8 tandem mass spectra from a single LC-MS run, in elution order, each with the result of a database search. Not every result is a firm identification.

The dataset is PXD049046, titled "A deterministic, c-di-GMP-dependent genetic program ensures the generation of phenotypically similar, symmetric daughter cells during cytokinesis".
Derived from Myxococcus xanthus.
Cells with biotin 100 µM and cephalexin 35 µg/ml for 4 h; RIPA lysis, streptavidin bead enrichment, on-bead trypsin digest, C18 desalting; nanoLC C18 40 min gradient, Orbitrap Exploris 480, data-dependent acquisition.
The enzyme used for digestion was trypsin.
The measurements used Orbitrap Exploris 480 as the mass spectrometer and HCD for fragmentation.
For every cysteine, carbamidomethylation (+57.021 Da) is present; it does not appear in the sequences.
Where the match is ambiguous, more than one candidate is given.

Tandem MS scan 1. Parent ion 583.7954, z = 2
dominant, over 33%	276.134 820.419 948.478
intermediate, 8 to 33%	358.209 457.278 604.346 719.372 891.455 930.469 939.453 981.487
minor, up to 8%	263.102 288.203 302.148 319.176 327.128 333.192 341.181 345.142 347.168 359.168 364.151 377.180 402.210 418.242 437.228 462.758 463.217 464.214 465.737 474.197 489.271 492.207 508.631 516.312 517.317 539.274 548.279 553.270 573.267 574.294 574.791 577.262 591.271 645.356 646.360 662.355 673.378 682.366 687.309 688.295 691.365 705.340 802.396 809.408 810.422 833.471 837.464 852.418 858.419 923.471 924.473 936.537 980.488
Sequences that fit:
#1 AFGATDFVNPK (0.99)
Error: -0.5 ppm
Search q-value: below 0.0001
Measured neutral mass: 1165.576 Da
Assignments: {"y3": 358.209, "y4": 457.278, "y5": 604.346, "y6": 719.372, "y7": 820.419, "y8": 891.455, "y9": 948.478, "y10^2+": 548.279, "b3": 276.134, "b4": 347.168, "y3-NH3": 341.181, "y8-H2O^2+": 437.228, "y9-H2O": 930.469, "y9-H2O^2+": 465.737, "y10-H2O^2+": 539.274, "a4": 319.176, "prec-H2O^2+": 574.791, "int DF": 263.102, "int GATD": 345.142, "int TDF": 364.151, "int FGAT": 377.180, "int TDFV": 463.217}

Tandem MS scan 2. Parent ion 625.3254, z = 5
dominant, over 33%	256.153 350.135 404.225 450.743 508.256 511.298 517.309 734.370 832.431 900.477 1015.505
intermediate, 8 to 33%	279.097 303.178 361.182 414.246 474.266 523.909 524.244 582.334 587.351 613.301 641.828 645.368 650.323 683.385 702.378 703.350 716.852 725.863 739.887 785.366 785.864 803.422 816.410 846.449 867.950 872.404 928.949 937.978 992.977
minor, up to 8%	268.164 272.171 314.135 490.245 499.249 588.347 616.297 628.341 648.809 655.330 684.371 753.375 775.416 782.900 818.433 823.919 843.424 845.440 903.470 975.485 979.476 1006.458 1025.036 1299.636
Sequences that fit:
#1 GQGPETTIVHHAAPAPVAASVGVEYTAPAAPR (0.90)
Error: -1.2 ppm
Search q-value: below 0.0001
Measured neutral mass: 3121.591 Da
Assignments: {"y2": 272.171, "y4": 414.246, "y5": 511.298, "y5^2+": 256.153, "y6": 582.334, "y7": 683.385, "y8": 846.449, "y9": 975.485, "b13": 1299.636, "b13^2+": 650.323, "b15^2+": 734.370, "b16^2+": 782.900, "b17^2+": 832.431, "b18^2+": 867.950, "b19^2+": 903.470, "b22^2+": 1025.036, "b15-NH3^2+": 725.863, "b17-NH3^2+": 823.919, "b20-H2O^2+": 937.978, "int APV": 268.164}
Further peaks fit a co-eluting peptide: AYDPTDLIDAR (2+), giving b3 350.135, y3 361.182, y4 474.266, y5 587.351, y6 702.378, y7 803.422, y8 900.477, y9 1015.505

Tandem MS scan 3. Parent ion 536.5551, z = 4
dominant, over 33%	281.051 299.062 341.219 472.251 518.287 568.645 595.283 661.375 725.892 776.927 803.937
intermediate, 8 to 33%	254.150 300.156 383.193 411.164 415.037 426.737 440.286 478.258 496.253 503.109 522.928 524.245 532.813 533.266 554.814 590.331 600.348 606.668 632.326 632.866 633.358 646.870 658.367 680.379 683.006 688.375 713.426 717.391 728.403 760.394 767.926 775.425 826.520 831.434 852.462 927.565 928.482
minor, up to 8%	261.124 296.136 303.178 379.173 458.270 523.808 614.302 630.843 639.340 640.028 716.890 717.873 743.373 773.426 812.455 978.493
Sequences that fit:
#1 NLLVPGVEGGVTVHIPTRER (0.90)
Error: +0.2 ppm
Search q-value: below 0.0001
Measured neutral mass: 2142.191 Da
Assignments: {"y5": 658.367, "y9^2+": 554.814, "y11^2+": 632.866, "y12^2+": 661.375, "y13^2+": 725.892, "y14^2+": 775.425, "y15^2+": 803.937, "y16^2+": 852.462, "y16^3+": 568.645, "b3": 341.219, "b4": 440.286, "y13-H2O^2+": 716.890, "int VPG": 254.150, "int PGVE": 383.193, "y13-H2O^2+ isotope": 717.391}
Further peaks fit a co-eluting peptide: SHADLAPYIDHTLLKPEAR (4+), giving b3 296.136, b4 411.164, y4 472.251, b5 524.245, b6 595.283, y5 600.348, y6 713.426, y7 826.520, y8 927.565

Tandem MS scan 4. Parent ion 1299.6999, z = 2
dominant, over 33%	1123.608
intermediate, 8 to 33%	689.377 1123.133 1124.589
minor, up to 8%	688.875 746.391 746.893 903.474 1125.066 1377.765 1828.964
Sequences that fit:
#1 KVSVGEAVGVIAAQSIGEPGTQLTMR (0.60)
Measured neutral mass: 2597.385 Da
Assignments: {"y8": 903.474, "y18": 1828.964}

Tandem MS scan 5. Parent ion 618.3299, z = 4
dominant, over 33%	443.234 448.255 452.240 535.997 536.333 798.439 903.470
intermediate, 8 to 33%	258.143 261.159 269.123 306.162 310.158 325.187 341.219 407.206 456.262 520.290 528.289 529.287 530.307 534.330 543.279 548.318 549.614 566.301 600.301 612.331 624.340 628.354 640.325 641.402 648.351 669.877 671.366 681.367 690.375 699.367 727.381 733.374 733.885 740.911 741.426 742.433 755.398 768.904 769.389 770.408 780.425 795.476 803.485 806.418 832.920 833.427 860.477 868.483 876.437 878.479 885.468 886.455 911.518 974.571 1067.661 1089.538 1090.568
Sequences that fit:
#1 VSVGEAVGVIAAQSIGEPGTQLTMR (0.90)
Error: +0.3 ppm
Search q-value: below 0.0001
Measured neutral mass: 2469.290 Da
Assignments: {"y2": 306.162, "y3": 407.206, "y4": 520.290, "y5": 648.351, "y7": 806.418, "y8": 903.470, "y8^2+": 452.240, "y10": 1089.538, "b6": 543.279, "b8": 699.367, "b9": 798.439, "b10": 911.518, "y8-H2O": 885.468, "y8-H2O^2+": 443.234, "b4-H2O": 325.187, "b7-H2O": 624.340, "b8-H2O": 681.367, "b9-H2O": 780.425, "int SIG": 258.143, "int GVIA": 341.219}

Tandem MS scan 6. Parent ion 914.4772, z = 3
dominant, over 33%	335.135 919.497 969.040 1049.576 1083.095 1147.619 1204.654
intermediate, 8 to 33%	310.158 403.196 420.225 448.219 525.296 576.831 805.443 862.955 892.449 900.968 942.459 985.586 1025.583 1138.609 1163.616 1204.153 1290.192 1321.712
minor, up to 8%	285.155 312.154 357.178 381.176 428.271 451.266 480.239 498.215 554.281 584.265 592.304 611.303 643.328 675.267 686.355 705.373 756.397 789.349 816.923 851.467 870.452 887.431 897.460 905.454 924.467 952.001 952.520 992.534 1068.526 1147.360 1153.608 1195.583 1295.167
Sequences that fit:
#1 YGNIEDLVLDMQVVTPQGIVERPR (0.90)
Error: -4.4 ppm
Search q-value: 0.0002
Measured neutral mass: 2740.410 Da
Assignments: {"y3": 428.271, "y10^2+": 576.831, "y14^2+": 805.443, "y15^2+": 862.955, "y16^2+": 919.497, "y17^2+": 969.040, "y18^2+": 1025.583, "y19^2+": 1083.095, "y20^2+": 1147.619, "y21^2+": 1204.153, "b3": 335.135, "b4": 448.219, "y20-H2O^2+": 1138.609, "b6-NH3": 675.267, "b8-NH3": 887.431, "a4": 420.225, "int GNI": 285.155, "int NIE": 357.178, "y21^2+ isotope": 1204.654}

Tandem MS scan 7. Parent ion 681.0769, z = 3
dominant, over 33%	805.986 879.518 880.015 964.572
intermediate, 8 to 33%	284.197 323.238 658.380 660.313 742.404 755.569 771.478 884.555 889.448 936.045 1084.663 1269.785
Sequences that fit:
#1 IGLFGGAGVGKTVLLQELIR (0.90)
Error: -0.3 ppm
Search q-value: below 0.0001
Measured neutral mass: 2040.209 Da
Assignments: {"y5": 658.380, "y6": 771.478, "y7": 884.555, "y9": 1084.663, "y11": 1269.785, "y16^2+": 805.986, "y17^2+": 879.518, "y18^2+": 936.045, "y19^2+": 964.572, "b3": 284.197, "y17^2+ isotope": 880.015}

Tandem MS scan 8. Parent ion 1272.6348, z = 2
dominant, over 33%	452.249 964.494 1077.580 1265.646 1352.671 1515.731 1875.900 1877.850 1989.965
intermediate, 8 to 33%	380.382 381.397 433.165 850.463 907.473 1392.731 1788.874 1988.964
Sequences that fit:
#1 LGANSLLSCIYSGMIGGPAMVSFAK (0.90)
Error: -1.4 ppm
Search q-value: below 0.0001
Measured neutral mass: 2543.255 Da
Assignments: {"y4": 452.249, "y8": 850.463, "y9": 907.473, "y10": 964.494, "y11": 1077.580, "y13": 1265.646, "y14": 1352.671, "y15": 1515.731, "y17": 1788.874, "y18": 1875.900, "y19": 1988.964, "y19 isotope": 1989.965}